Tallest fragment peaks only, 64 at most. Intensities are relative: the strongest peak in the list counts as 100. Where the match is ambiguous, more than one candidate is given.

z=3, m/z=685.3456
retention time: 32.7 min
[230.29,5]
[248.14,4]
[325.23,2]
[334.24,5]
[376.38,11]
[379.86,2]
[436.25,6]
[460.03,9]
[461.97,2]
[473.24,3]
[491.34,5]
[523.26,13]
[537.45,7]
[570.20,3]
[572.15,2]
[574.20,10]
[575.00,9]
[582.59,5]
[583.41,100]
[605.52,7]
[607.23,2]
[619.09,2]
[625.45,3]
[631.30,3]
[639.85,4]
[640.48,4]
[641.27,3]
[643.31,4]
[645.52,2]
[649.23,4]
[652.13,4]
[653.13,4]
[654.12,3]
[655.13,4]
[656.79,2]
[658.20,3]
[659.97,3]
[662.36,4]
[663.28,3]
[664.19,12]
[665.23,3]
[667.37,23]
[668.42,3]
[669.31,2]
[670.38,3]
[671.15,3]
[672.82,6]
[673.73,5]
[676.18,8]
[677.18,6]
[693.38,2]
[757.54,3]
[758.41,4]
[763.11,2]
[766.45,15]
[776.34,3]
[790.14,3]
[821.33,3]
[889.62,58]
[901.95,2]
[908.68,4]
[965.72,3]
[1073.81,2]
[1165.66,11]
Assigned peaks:
y1 +K(tmt): 376.38
y2 +M(ox): 523.26
y3 +K(ac): 693.38
y7: 1165.66
y7++: 583.41
b5: 776.34
b6 +L: 889.62
b11++: 766.45
Candidate peptides:
- (tmt)-NANC(cam)SLPSC(cam)QK(ac)M(ox)K(tmt) | 99%
Precursor mass error: -0.5 ppm; Backbone bonds with an ion: 5 of 12; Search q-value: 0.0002; Stretches of unproven order: N1-S5, P7-Q10

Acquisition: The sample analysed here came from Homo sapiens. The protease here was trypsin. Peptides were fragmented with CID and the spectra were recorded on Orbitrap Fusion. Fragment tolerance: 0.5 m/z.